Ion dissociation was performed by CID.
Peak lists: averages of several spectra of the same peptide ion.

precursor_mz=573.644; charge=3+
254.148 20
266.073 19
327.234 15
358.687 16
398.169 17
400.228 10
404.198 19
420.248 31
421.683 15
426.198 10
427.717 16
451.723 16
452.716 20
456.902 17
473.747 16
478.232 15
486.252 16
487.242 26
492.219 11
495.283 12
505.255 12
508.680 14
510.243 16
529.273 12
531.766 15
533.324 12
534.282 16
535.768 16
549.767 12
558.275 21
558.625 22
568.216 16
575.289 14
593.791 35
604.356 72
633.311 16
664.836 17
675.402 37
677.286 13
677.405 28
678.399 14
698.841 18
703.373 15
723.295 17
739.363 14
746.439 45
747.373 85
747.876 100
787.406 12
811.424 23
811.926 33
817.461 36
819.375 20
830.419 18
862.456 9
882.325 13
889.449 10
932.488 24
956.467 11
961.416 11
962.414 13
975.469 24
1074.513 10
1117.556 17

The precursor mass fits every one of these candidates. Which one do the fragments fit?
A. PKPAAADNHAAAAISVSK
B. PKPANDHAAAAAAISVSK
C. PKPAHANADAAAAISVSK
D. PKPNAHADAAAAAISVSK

PKPAHANADAAAAISVSK, listed as C. The matched b and y ions number 13 for A, 13 for B, 17 for C and 14 for D.

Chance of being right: 99%
Annotated peaks:
- b7^2, 358.69
- y9-18^2, 400.23
- y4, 420.25
- b9^2, 451.72
- b10-18^2, 478.23
- b10^2, 487.24
- y5, 533.32
- b12-17^2, 549.77
- b12^2, 558.28
- b13^2, 593.79
- y6, 604.36
- y7, 675.40
- y15^2, 698.84
- y8, 746.44
- y16^2, 747.37
- y16^2 13C, 747.88
- b8, 787.41
- y17^2, 811.42
- y17^2 13C, 811.93
- y9, 817.46
- y10, 932.49
- b10-17, 956.47
- y12, 1117.56